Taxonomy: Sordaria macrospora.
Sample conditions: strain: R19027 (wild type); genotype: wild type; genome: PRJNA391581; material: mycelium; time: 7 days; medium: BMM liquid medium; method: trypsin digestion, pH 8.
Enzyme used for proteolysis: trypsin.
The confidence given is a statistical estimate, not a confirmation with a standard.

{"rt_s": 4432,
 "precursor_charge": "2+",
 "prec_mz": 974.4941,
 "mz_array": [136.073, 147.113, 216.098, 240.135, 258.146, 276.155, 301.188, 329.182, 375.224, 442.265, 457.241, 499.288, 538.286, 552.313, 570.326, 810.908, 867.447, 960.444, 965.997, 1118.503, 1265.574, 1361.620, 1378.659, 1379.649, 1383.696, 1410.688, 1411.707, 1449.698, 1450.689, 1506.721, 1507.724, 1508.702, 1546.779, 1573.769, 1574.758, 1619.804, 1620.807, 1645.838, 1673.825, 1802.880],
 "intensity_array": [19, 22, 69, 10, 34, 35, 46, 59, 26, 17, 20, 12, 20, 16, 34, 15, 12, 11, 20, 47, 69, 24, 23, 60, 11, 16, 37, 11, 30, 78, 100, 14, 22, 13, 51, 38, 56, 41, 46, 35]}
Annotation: no assignments
Proposed peptide: unidentified